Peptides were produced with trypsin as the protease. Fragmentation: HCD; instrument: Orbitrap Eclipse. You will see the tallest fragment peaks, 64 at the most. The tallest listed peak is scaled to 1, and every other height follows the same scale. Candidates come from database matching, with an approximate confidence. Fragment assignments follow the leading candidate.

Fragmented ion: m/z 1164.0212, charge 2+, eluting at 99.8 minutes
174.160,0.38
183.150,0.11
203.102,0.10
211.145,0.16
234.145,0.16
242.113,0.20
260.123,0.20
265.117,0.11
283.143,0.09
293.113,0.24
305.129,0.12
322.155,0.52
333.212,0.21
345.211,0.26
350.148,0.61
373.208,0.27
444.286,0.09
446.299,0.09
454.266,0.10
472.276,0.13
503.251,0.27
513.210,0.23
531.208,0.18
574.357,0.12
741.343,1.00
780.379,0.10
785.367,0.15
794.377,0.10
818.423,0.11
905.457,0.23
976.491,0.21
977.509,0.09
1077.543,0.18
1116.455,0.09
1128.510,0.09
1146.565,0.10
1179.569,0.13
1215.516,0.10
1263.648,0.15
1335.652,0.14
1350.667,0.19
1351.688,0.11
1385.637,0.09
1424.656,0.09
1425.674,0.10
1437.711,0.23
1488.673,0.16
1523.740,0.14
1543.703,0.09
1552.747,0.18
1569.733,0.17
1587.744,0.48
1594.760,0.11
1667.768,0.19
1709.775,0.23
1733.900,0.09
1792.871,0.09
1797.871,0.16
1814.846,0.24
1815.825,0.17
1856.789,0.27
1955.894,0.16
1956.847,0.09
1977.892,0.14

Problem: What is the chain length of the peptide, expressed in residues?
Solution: Length: 20 residues.

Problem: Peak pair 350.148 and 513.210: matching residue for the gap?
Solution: The two peaks differ by 163.062; this matches tyrosine (Y), residue mass 163.063.

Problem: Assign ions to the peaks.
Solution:
- 350.148: b(2)
- 322.155: a(2)
- 1814.846: y(17)
- 1437.711: y(14)
- 905.457: y(8)
- 513.210: b(3)
- 976.491: y(9)
- 333.212: y(3)
- 260.123: STA internal
- 242.113: STA-18 internal
- 1667.768: y(16)
- 1350.667: y(13)
- 1077.543: y(10)
- 1552.747: y(15)
- 234.145: y(2)
- 1263.648: y(12)
- 1977.892: y(18)
- 574.357: y(5)
- 818.423: y(7)
- 1146.565: y(11)-18
- 446.299: y(4)

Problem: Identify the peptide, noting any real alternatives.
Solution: WYYFDDSSVSTASEDQIVSK
Assignment confidence: 99%

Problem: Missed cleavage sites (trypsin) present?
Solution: None.

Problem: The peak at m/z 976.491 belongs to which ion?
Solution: m/z 976.491: y(9), the last 9 residues (ASEDQIVSK), charge 1+.

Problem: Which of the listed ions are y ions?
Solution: y2, y3, y4, y5, y7, y8, y9, y10, y12, y13, y14, y15, y16, y17 and y18.

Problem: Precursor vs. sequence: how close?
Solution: Computed m/z 1164.0211, giving 0.0 ppm error.